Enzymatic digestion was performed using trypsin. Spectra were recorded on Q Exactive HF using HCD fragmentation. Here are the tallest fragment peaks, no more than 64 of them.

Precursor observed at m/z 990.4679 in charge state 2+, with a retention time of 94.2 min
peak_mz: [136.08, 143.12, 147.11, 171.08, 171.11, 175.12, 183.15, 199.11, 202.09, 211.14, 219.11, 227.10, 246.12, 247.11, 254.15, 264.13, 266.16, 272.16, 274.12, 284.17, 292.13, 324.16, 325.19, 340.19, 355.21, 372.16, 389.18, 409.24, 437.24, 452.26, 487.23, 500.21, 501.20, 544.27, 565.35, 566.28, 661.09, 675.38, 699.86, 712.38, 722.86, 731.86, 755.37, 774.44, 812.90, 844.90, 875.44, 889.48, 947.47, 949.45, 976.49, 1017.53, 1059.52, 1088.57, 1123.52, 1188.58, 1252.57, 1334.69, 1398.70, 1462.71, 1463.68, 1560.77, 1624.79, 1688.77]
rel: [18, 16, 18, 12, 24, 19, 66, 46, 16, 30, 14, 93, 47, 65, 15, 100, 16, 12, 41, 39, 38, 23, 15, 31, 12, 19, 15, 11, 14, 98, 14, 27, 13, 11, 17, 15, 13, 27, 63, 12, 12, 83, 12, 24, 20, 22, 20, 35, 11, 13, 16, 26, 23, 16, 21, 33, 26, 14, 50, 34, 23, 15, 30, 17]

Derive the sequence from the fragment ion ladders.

The neutral mass calculated from the precursor m/z 990.4679 and charge 2+ is 1978.921 Da.

y fragments, read from the C-terminus, starting with one water and one proton (19.018):
y1 147.11: +128.09 = K
y2 284.17: +137.06 = H
y3 355.21: +71.04 = A
y4 452.26: +97.05 = P
y5 565.35: +113.09 = L/I
y6 712.38: +147.03 = M(+15.99)
y7 875.44: +163.06 = Y
y8 976.49: +101.05 = T
y9 1123.52: +147.03 = M(+15.99)
y10 1252.57: +129.05 = E
y12 1462.71: +210.14 = a gap that could be L/I + P
The whole peptide (MH+) lies 517.22 above the last y ion, matching an unassigned stretch

Stepping through the b ions from the N-terminus, beginning from a proton (1.007):
b2 292.13: +291.12 = a gap that could be Q + Y
b3 389.18: +97.05 = P

b 389.18 plus y 1462.71 differs from the neutral mass plus two protons by 129.05 = E

The steps fix [gap 291.12]PE[gap 210.14]EM[+15.9949]TYM[+15.9949]LPAHK, where a mass stands for residues that they leave open. Read L as L or I.

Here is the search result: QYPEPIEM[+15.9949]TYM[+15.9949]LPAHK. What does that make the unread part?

291.12: QY, 291.122 by calculation
210.14: PI, 210.137 by calculation
Its calculated mass is 1978.917 Da, and the precursor gives 1978.921.

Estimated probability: 99%
Identified fragments: 136.08 immonium Y, 147.11 y1, 183.15 int(PI-CO), 199.11 int(PE-CO), 211.14 int(PI), 227.10 int(PE), 264.13 a2, 266.16 y2-H2O, 274.12 b2-H2O, 284.17 y2, 292.13 b2, 340.19 int(EPI), 355.21 y3, 372.16 b3-NH3, 389.18 b3, 437.24 int(PEPI), 452.26 y4, 500.21 b4-H2O, 501.20 b4-NH3, 565.35 y5, 566.28 int(PEPIE), 699.86 y12-CH4SO(2+), 712.38 y6, 722.86 y12-H2O(2+), 731.86 y12(2+), 812.90 y14-CH4SO(2+), 844.90 y14(2+), 875.44 y7, 976.49 y8, 1059.52 y9-CH4SO, 1123.52 y9, 1188.58 y10-CH4SO, 1252.57 y10, 1398.70 y12-CH4SO, 1462.71 y12, 1624.79 y14-CH4SO, 1688.77 y14